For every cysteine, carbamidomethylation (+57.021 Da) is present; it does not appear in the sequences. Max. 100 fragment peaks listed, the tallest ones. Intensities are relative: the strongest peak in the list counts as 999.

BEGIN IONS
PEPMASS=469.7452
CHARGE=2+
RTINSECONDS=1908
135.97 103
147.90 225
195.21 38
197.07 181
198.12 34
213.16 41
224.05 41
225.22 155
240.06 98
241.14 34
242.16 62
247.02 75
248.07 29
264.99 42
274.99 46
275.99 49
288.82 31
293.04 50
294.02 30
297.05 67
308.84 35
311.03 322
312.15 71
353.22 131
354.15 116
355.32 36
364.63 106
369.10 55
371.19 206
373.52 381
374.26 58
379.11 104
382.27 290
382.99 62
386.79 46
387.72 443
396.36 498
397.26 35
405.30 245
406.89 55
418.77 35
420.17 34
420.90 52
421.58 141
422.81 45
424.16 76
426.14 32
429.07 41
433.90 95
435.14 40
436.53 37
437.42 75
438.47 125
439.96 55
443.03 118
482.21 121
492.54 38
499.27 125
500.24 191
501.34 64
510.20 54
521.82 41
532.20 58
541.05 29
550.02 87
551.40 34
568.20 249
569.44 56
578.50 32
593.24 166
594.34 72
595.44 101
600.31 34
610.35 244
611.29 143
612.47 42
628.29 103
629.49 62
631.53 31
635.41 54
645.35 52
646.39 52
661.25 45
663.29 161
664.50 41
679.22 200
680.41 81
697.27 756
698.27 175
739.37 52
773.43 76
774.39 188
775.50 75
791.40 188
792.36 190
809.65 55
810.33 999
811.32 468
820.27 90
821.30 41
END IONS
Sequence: KLEKEYE
Match probability: 99%
Molecular formula: C42H67N9O15
Mass error: +0.2 ppm
Explained intensity: 49%
Bonds covered: 6 of 6
Protein: Heat shock protein 90 homolog (swo1, P41887)
Species: Schizosaccharomyces pombe
Observed mass: 937.476 Da
Order not fixed by the main ion series: none
Ion assignments:
810.33 y6
697.27 y5
396.36 b6 2+
811.32 y6 13C
311.03 y2
568.20 y4
610.35 b5-H2O
147.90 y1
371.19 b3
679.22 y5-H2O
792.36 y6-H2O
791.40 b6
774.39 b6-NH3
698.27 y5 13C
353.22 b3-H2O
499.27 b4
482.21 b4-NH3
628.29 b5
135.97 Imm-Y
680.41 y5-H2O 13C
773.43 b6-H2O
775.50 b6-NH3 13C
242.16 b2
293.04 y2-H2O
224.05 b2-H2O

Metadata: Species sampled: Schizosaccharomyces pombe OY26. Experimental condition: strain: oy26; material: whole cell lysate; extract: in-gel digest with GluC. The protease used was Glu-C. Instrument: LTQ Orbitrap Elite (fragmentation by CID). Fragment m/z values are accurate only to about 0.5.